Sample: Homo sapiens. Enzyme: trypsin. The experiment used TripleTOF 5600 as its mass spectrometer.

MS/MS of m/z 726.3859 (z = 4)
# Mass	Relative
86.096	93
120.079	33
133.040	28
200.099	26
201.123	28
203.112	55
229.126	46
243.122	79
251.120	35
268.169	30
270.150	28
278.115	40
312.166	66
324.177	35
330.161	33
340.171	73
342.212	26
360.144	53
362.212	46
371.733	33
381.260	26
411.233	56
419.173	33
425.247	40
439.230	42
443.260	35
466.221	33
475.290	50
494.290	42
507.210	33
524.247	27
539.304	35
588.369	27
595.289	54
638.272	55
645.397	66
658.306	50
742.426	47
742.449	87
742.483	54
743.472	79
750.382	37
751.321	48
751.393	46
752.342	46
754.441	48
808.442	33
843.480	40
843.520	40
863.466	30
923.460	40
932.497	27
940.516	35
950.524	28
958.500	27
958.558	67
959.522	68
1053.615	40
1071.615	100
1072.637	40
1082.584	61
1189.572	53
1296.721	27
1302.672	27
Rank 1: FMC(cam)AQLPNQVLESISIIDTPGILSGAK [90%]
Mods: carbamidomethylation on C3 | Monoisotopic mass: 2901.4980 Da | Precursor mass error: +5.7 ppm | Matched intensity: 31% | Backbone bonds with an ion: 9 of 26 | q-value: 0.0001 | Source protein: EH domain-containing protein 2 (EHD2, Q9NZN4) | Protein positions: 136-162 | Neutral mass: 2901.514 Da
Fragment annotation:
y4 362.212
y5 475.290
y6 588.369
y7 645.397
y8 742.449
y8 2+ 371.733
y9 843.480
y11 1071.615
b6 751.321
b10 1189.572
y2-NH3 201.123
y10-H2O 940.516
y11-H2O 1053.615
a2 251.120
internal PGI 268.169
internal PNQV 439.230
imm. L/I 86.096
imm. F 120.079